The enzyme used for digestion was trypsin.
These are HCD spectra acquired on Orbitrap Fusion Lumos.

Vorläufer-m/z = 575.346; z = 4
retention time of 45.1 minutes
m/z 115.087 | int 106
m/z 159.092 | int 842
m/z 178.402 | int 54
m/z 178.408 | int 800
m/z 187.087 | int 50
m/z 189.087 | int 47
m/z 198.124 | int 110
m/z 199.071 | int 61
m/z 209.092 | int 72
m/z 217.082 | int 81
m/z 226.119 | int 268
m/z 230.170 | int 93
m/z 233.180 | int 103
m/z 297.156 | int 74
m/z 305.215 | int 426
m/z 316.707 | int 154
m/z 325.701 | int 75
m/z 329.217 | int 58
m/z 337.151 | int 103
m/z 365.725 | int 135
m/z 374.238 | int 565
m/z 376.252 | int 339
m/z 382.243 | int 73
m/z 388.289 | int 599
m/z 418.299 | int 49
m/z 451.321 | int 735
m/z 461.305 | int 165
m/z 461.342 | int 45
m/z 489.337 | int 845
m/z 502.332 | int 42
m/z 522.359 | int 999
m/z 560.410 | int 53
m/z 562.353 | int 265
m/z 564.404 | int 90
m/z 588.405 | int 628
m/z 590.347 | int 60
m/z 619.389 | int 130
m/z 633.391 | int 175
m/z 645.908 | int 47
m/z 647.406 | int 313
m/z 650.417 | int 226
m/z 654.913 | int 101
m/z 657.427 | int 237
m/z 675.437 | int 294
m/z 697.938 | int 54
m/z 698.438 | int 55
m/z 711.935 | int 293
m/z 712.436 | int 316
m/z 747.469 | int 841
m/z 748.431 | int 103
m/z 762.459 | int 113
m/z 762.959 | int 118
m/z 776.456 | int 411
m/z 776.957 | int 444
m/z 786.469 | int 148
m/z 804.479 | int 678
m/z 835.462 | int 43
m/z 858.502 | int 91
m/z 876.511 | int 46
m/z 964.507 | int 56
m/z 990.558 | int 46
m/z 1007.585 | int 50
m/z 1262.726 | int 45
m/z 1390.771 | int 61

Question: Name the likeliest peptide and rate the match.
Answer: [+304.2071]-ALVSEWK[+304.2071]EPQAK[+304.2071] (0.99)

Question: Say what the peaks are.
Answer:
522.36	y(2)
489.34	b(2)
159.09	imm. W
747.47	y(4)
451.32	y(1)
804.48	b(5)
588.41	b(3)
374.24	y(4)^2
776.96	b(8)^2 13C
305.22	whole tag
776.46	b(8)^2
376.25	b(1)
712.44	b(7)^2 13C
675.44	b(4)
711.94	b(7)^2
226.12	internal-PQ
562.35	internal-K[+304.2071]E
657.43	b(4)-H2O
650.42	y(3)
633.39	y(3)-NH3
786.47	b(5)-H2O
365.73	y(4)-NH3^2
619.39	internal-WK[+304.2071]
198.12	internal-PQ-CO
748.43	internal-EWK[+304.2071]
654.91	y(6)^2
858.50	y(5)-H2O
217.08	internal-SE
297.16	internal-PQA
199.07	internal-SE-H2O
560.41	a(3)
645.91	y(6)-H2O^2
189.09	internal-SE-CO
990.56	b(6)
876.51	y(5)
461.34	a(2)
835.46	internal-SEWK[+304.2071]

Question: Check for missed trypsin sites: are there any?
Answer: Yes, 1; the enzyme did not cut after K7.

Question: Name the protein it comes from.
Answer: DNA damage-binding protein 1 (DDB1, Q16531), residues 485 to 496.

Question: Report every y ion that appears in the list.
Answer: y1, y2, y3, y4, y5 and y6.

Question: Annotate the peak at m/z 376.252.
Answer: Ion: b(1). m/z: 376.252. Corresponds to the first residue (A), charge 1+.